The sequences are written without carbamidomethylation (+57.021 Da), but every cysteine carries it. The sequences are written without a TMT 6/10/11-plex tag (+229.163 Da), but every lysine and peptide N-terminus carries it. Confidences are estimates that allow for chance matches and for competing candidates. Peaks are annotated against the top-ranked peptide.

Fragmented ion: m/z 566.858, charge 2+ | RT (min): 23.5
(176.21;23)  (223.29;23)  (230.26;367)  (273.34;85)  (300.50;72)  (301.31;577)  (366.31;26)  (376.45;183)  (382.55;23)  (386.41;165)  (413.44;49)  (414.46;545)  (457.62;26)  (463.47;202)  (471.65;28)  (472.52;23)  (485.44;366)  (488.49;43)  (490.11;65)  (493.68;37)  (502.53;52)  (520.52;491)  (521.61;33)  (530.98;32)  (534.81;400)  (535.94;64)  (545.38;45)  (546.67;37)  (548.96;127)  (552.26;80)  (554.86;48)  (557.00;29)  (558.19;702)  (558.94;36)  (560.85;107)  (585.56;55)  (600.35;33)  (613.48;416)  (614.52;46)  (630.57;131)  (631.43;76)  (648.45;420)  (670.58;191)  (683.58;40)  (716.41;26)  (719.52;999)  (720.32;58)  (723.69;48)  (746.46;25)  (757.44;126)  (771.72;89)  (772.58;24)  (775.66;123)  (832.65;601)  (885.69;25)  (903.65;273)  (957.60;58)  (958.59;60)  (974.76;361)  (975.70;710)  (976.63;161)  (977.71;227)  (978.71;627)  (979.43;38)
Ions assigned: {"376.45": "y1 +K", "463.47": "y2 +S", "520.52": "y3 +G", "648.45": "y4 +Q", "719.52": "y5 +A", "832.65": "y6 +I", "301.31": "b1 +A", "414.46": "b2 +I", "485.44": "b3 +A", "613.48": "b4 +Q", "670.58": "b5 +G", "757.44": "b6 +S", "502.53": "y3-18", "630.57": "y4-18", "273.34": "a1", "386.41": "a2", "558.19": "parent-18^2+", "521.61": "y3 13C", "614.52": "b4 13C"}
Hits:
1. AIAQGSK 0.99
Elemental formula: C44[13C]8H91N11[15N]2O14
Calculated monoisotopic mass: 1131.7018 Da
Explained intensity: 56%
From protein: Titin (Ttn, A2ASS6)
Precursor neutral mass: 1131.701 Da
Residues whose order the peaks leave open: none

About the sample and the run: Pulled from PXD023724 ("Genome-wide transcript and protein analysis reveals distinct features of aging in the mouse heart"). organism=Mus musculus. Cross-sectional aging study of hearts from genetically diverse Diversity Outbred mice at 6, 12 and 18 months of age, combining transcriptome and TMT proteome data to find age-related changes and genetic loci modulating them. Ten mice of mixed age and sex were labelled per TMT 10-plex batch, and each batch was fractionated. Experimental condition: strain: Diversity Outbred; material: heart; mixed in run: 10 mice of ages 6, 12 and 18 months, both sexes. Protease: trypsin. The peptide ions were fragmented by CID; the mass spectrometer was Orbitrap Fusion. Low-resolution MS/MS; allow 0.5 m/z on fragment masses.